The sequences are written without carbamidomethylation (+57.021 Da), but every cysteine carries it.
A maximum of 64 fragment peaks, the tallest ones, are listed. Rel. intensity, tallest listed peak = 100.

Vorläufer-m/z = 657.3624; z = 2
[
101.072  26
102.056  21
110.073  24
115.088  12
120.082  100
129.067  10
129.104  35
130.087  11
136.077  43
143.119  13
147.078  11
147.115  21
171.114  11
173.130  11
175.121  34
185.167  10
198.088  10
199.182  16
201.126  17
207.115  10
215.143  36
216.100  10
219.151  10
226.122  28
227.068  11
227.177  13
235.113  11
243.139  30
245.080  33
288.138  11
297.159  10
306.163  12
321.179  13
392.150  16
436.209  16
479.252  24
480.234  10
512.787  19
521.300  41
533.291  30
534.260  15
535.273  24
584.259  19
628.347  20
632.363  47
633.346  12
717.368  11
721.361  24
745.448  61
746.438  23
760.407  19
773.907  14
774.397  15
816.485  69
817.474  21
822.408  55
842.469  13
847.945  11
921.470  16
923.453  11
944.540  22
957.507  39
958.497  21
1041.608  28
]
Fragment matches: y1 = 175.121, y2 = 306.163, y4 = 533.291, y5 = 632.363, y6 = 745.448, y7 = 816.485, y8 = 944.540, y9 = 1041.608, y9 2+ = 521.300, b3 = 216.100, y9-NH3 2+ = 512.787, b3-H2O = 198.088, int. PQA = 297.159, immonium Q = 101.072
Likeliest peptide: ASGGPQALVNIMR [99%]
Mods: none | Elemental formula: C55H96N18O17S | Calculated monoisotopic mass: 1312.6922 Da | Error: +13.8 ppm | Backbone bonds with an ion: 9 of 12 | Taxon: Homo sapiens | Residues the ladder does not order: A1-G3, N10-I11

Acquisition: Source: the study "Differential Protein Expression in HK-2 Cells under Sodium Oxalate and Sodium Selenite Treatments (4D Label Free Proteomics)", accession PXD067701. Organism: Homo sapiens. Sample details: strain: HK-2; material: cells. Digest: trypsin. Spectra were acquired by HCD fragmentation; the instrument was Q Exactive.